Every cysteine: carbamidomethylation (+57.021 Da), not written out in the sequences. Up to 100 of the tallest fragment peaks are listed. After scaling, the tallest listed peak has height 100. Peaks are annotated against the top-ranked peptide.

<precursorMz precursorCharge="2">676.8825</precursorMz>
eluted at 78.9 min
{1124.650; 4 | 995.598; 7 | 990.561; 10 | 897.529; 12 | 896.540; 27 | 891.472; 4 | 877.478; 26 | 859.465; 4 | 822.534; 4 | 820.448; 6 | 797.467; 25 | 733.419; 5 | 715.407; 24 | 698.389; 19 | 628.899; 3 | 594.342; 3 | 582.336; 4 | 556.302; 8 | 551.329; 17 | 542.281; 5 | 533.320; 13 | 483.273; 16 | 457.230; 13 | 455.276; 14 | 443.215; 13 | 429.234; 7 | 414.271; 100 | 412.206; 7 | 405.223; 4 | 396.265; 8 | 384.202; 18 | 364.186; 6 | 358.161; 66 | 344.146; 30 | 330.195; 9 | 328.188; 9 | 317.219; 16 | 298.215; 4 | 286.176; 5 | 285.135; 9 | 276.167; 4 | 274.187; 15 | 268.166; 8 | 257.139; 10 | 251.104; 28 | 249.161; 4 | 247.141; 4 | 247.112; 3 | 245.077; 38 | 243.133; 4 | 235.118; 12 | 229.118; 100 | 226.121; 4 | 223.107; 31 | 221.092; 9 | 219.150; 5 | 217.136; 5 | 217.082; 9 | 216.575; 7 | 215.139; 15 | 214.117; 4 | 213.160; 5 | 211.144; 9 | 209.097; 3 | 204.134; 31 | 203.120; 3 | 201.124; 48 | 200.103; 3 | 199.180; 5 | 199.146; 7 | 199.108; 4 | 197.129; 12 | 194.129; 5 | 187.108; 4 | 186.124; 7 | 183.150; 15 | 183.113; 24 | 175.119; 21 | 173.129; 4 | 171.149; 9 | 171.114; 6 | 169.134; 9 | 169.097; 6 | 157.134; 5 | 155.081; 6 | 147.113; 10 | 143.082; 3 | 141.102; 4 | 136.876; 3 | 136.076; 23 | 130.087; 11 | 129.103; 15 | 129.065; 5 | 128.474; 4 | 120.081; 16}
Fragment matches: 147.113 y1+, 204.134 y2+, 317.219 y3+, 414.271 y4+, 551.329 y5+, 797.467 y7+, 896.540 y8+, 995.598 y9+, 1124.650 y10+, 229.118 b2+, 358.161 b3+, 457.230 b4+, 556.302 b5+, 129.103 y1-H2O+, 130.087 y1-NH3+, 186.124 y2-H2O+, 187.108 y2-NH3+, 201.124 a2+, 429.234 a4+, 171.114 internal LG, 171.149 internal VV-CO, 183.150 internal PL-CO, 199.146 internal VV, 211.144 internal PL, 217.082 internal DE-CO, 235.118 internal HP, 245.077 internal DE, 257.139 internal FH-CO, 268.166 internal PLG, 285.135 internal FH, 298.215 internal VVV, 328.188 internal EVV, 344.146 internal DEV, 384.202 internal VFH, 405.223 internal HPLG, 443.215 internal DEVV, 483.273 internal VVFH, 120.081 imm(F)
Sequence: IDEVVVFHPLGK 99%
Formula: C64H101N15O17; Calculated monoisotopic mass: 1351.7500 Da; Backbone bonds with an ion: 9 of 11; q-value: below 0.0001; Protein match: Chaperone protein ClpB (clpB, B4EUX6); Protein positions: 757-768; Protein's organism: Proteus mirabilis; Neutral mass: 1351.750 Da; Order not shown by the fragments: I1-D2, V6-F7

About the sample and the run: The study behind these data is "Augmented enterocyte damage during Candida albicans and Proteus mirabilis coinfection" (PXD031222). Species listed for the study: Candida albicans and Proteus mirabilis HI4320. Proteins were proteolysed with trypsin. Run on Q Exactive HF.